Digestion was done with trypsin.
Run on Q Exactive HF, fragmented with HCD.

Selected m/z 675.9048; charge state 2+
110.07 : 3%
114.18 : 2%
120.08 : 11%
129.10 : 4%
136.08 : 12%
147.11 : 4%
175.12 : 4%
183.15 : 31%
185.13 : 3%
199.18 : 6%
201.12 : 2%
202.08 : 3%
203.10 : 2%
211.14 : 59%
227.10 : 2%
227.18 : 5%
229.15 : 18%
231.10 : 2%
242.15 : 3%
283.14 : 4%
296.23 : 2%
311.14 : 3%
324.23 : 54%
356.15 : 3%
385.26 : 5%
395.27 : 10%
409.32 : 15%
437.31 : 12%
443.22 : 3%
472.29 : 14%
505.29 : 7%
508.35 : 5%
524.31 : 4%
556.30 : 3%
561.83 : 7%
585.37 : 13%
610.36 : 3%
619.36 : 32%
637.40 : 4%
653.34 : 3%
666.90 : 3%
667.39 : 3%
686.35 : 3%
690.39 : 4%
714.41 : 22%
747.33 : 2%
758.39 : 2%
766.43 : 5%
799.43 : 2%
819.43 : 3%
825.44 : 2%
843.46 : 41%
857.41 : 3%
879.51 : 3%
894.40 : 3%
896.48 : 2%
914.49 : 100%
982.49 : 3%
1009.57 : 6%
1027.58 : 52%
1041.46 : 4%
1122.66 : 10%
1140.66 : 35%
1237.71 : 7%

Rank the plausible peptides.
#1 LPLIAEEISRPL: confident, 99%

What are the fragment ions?
183.15: a2, 185.13: internal-IA, 199.18: internal-LI-28, 201.12: internal-IS, 211.14: b2, 227.18: internal-LI, 229.15: y2, 296.23: a3, 324.23: b3, 385.26: y3, 395.27: internal-PLIA, 409.32: a4, 437.31: b4, 472.29: y4, 505.29: y9-18^2, 508.35: b5, 524.31: internal-PLIAE, 561.83: b10^2, 585.37: y5, 610.36: b11^2, 619.36: y11^2, 637.40: b6, 666.90: parent-18^2, 667.39: parent-17^2, 714.41: y6, 766.43: b7, 825.44: y7-18, 843.46: y7, 896.48: y8-18, 914.49: y8, 1009.57: y9-18, 1027.58: y9, 1122.66: b10, 1140.66: y10, 1237.71: y11

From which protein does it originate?
Flotillin (flot1b, A0A8D3CFD5), residues 358 to 369.

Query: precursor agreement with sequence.
The calculated value is m/z 675.9032, and the resulting error is +2.4 ppm.

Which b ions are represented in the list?
b2, b3, b4, b5, b6, b7, b10 and b11.

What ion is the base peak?
That's y8 at m/z 914.49, in other words the last 8 residues (AEEISRPL), charge 1+.